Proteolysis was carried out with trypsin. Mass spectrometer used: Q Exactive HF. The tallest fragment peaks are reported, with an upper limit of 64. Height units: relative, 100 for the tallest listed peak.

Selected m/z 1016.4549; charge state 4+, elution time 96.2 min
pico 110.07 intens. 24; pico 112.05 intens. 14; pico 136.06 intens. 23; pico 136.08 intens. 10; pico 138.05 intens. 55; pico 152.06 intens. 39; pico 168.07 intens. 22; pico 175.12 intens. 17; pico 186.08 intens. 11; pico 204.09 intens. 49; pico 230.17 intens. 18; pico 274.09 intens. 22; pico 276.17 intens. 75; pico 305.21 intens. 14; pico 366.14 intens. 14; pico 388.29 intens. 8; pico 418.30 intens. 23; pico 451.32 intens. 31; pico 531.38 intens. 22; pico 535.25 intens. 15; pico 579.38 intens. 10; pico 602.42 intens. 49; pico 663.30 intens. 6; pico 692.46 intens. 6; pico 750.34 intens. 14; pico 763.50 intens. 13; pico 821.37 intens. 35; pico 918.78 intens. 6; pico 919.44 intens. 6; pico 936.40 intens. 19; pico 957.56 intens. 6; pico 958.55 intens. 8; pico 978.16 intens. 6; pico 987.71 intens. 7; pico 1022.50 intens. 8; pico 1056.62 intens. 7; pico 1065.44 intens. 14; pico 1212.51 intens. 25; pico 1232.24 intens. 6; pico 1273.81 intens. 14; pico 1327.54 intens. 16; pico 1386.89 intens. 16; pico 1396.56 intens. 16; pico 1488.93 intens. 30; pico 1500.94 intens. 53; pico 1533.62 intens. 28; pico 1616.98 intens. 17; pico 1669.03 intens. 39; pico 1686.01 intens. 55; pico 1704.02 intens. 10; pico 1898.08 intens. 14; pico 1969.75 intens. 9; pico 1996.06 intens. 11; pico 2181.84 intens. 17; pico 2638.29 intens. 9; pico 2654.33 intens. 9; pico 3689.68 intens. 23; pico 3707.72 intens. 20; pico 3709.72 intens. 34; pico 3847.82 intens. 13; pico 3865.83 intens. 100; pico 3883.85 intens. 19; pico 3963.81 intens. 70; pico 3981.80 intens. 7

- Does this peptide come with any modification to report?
  Yes, it bears a TMTpro tag on the N-terminus, a TMTpro tag on K8, phosphorylation on S10, carbamidomethylation on C15 and phosphorylation on S17.

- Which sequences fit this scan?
  1. (+304.21)-LLAPEEVK(+304.21)QS(+79.97)PDEFC(+57.02)HS(+79.97)DFEDASQGSDTR (confident)

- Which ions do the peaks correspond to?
  110.07: imm H, 175.12: y1+, 276.17: y2+, 305.21: tag ion, 418.30: b1+, 531.38: b2+, 535.25: y5+, 602.42: b3+, 663.30: y6+, 750.34: y7+, 821.37: y8+, 936.40: y9+, 957.56: b6+, 1056.62: b7+, 1065.44: y10+, 1212.51: y11+, 1327.54: y12+, 1396.56: y13-H3PO4+, 1488.93: b8+, 1533.62: y14-H3PO4+, 1616.98: b9+, 1686.01: b10-H3PO4+, 1898.08: b12-H3PO4+, 1969.75: y17-H3PO4+, 1996.06: b12+, 2181.84: y19-H3PO4+, 2638.29: b17-H3PO4+, 3689.68: b27-H3PO4+

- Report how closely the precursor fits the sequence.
  The calculated m/z equals 1016.4545; accordingly, the error equals +0.4 ppm.